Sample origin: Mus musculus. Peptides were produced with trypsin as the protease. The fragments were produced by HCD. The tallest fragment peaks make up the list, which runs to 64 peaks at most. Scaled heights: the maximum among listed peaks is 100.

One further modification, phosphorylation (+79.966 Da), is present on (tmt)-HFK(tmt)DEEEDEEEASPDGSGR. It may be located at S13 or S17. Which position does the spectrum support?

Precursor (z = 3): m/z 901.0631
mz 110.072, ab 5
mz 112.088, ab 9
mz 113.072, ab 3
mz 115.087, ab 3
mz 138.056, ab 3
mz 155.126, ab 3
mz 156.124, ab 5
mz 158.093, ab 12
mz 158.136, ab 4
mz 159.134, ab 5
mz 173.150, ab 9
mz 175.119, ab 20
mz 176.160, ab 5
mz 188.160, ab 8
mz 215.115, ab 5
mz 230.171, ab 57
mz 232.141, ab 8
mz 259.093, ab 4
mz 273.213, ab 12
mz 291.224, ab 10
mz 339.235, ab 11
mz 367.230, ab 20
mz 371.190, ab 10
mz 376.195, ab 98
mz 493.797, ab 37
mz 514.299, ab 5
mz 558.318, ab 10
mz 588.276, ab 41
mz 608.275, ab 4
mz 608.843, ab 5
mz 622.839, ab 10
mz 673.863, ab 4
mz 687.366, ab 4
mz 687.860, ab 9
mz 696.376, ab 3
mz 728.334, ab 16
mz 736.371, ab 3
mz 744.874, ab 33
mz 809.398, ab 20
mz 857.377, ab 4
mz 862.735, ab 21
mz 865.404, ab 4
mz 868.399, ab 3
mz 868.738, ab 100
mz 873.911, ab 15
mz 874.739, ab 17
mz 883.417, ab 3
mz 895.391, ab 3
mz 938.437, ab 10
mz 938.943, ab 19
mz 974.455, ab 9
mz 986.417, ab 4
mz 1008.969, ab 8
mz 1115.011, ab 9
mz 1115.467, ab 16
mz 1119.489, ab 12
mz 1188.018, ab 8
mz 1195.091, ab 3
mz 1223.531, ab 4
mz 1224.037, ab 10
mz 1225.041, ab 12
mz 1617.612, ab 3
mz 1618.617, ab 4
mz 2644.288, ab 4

Supporting ion data: y4 at 376.195 and y6 at 588.276. Fit: S13, not S17. S13 is the modified position, so the peptide reads (tmt)-HFK(tmt)DEEEDEEEAS(ph)PDGSGR.

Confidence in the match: almost certain, 99%
Fragment annotation: 376.195 is y4, 230.171 is intact tag, 588.276 is y6, 493.797 is b4++, 744.874 is b8++, 367.230 is b1, 175.119 is y1, 809.398 is b9++, 938.943 is b11++ isotope, 728.334 is y8-H3PO4, 1115.467 is y11-H3PO4, 873.911 is b10++, 158.093 is y1-NH3, 339.235 is a1, 622.839 is b6++, 938.437 is b11++, 558.318 is b5++, 112.088 is imm(R-NH3), 232.141 is y2, 215.115 is y2-NH3, 514.299 is b2, 110.072 is imm(H), 986.417 is y10-H3PO4, 865.404 is b10-NH3++, 857.377 is y9-H3PO4, 1618.617 is y15-H3PO4 isotope, 259.093 is int(EE), 687.366 is b7++, 1617.612 is y15-H3PO4, 868.399 is prec-H3PO4+++, 895.391 is prec-NH3+++